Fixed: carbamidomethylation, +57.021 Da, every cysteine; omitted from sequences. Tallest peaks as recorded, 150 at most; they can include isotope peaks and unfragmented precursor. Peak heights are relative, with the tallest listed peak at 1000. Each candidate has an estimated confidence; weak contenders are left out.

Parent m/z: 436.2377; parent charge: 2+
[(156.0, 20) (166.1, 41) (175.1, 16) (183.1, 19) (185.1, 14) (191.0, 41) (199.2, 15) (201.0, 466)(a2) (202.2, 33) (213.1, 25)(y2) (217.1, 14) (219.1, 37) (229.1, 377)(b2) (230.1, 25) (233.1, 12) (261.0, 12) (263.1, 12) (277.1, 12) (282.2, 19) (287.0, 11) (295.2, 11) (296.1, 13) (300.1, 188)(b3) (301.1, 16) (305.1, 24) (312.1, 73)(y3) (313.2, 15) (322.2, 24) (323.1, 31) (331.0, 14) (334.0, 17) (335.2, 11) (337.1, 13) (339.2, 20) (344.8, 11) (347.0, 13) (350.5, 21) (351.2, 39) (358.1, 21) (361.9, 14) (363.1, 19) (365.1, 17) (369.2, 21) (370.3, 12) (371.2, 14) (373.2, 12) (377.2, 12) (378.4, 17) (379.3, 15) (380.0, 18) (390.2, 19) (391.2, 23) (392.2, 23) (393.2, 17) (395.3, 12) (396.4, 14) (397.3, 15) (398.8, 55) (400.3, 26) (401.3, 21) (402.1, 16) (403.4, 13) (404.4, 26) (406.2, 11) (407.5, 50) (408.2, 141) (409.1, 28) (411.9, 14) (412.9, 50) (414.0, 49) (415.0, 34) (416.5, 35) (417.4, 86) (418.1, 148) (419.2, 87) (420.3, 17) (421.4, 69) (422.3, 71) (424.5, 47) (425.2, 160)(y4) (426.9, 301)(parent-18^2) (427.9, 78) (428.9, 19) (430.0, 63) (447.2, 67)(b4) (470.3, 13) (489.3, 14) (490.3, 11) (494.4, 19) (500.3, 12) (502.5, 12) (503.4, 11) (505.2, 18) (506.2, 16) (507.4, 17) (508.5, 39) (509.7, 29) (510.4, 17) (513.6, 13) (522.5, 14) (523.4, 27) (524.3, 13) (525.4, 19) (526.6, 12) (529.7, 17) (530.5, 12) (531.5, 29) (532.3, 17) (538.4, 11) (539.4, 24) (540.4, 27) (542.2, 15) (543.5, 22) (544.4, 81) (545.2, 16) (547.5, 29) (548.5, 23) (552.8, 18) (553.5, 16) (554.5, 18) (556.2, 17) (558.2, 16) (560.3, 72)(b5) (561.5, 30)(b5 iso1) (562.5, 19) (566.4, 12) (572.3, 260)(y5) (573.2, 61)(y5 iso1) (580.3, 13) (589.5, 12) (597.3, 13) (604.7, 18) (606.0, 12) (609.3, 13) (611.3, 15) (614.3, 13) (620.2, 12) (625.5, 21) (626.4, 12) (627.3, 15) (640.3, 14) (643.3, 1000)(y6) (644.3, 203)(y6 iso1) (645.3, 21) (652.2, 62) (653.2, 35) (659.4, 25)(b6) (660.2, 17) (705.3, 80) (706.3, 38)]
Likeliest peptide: DIAFIVHG - secure
Formula: C41H62N10O11
Calculated mass: 870.4600 Da
Cleavages seen: 5 of 7
Observed mass: 870.461 Da

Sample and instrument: Recorded for this sample: run type: standard; material: synthetic tryptic peptide pool. For these measurements the instrument was Orbitrap Fusion ETD and fragmentation was done by CID. The fragment scans are low resolution (about ±0.5 m/z). Material: synthetic peptides.